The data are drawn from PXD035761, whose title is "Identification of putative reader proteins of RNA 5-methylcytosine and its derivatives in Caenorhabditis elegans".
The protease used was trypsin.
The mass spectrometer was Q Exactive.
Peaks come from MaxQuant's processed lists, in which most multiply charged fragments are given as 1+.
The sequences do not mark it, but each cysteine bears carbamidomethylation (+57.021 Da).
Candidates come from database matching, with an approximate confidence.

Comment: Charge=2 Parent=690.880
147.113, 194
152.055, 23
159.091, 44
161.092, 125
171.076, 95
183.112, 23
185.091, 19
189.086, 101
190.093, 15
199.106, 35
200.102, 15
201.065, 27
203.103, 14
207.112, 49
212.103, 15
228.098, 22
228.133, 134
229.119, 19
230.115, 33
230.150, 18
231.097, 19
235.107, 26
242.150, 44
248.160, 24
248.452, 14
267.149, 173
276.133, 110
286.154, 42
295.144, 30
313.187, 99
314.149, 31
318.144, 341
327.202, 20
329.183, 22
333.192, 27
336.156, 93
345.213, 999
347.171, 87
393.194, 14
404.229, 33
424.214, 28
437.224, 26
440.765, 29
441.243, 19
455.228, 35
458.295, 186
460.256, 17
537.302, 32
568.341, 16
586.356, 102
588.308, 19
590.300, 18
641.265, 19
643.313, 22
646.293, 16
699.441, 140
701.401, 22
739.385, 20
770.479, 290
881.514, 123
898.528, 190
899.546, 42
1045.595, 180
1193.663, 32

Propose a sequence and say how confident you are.
TSFFQALQIPTK
Match confidence: 0.99

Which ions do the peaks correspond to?
| m/z | ion |
|---|---|
| 147.113 | y1 |
| 161.092 | a2 |
| 171.076 | b2-H2O |
| 189.086 | b2 |
| 199.106 | internal-PT |
| 200.102 | internal-QA |
| 207.112 | internal-SF-CO |
| 230.150 | y2-H2O |
| 235.107 | internal-SF |
| 242.150 | internal-LQ |
| 248.160 | y2 |
| 267.149 | internal-FF-CO |
| 276.133 | internal-FQ |
| 295.144 | internal-FF |
| 313.187 | internal-QAL |
| 318.144 | b3-H2O |
| 327.202 | y3-H2O |
| 336.156 | b3 |
| 345.213 | y3 |
| 347.171 | internal-FQA |
| 440.765 | y8-H2O^2 |
| 441.243 | internal-QALQ |
| 458.295 | y4 |
| 460.256 | internal-FQAL |
| 568.341 | y5-H2O |
| 586.356 | y5 |
| 699.441 | y6 |
| 770.479 | y7 |
| 881.514 | y8-NH3 |
| 898.528 | y8 |
| 1045.595 | y9 |

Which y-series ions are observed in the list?
y1, y2, y3, y4, y5, y6, y7, y8 and y9.